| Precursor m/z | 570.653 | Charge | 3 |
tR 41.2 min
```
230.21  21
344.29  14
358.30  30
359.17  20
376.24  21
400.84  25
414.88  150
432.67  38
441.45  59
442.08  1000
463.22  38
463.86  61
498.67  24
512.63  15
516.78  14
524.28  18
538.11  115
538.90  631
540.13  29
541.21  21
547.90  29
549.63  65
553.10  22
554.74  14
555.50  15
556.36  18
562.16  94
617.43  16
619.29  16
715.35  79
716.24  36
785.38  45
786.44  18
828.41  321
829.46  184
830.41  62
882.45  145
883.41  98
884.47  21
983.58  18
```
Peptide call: RLPQGYIPPAGSANLR [90%]
Modified residues: none
Elemental formula: C76H124N24O21
Calculated mass: 1708.9373 Da
Share of listed intensity explained: 63%
Backbone bonds with an ion: 3 of 15
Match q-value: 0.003
From protein: Photosystem II CP47 reaction center protein (psbB, B1X541)
Position in protein: 505-520
Peak assignments: 358.30 is b6++; 414.88 is b7++; 432.67 is y9-H2O++; 442.08 is y9++; 463.22 is b8++; 538.11 is b10-H2O++; 715.35 is b6; 716.24 is b6 iso1; 785.38 is y8; 786.44 is y8 iso1; 828.41 is b7; 829.46 is b7 iso1; 882.45 is y9; 883.41 is y9 iso1

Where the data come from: In terms of species, the sample is from Paulinella chromatophora. Conditions of this sample: material: cells; channels: 10 differential centrifugation fractions plus whole cell lysate. Protease used: trypsin. How were the spectra acquired? On Orbitrap Fusion Lumos, using CID. Expect fragment mass errors of up to 0.5 m/z.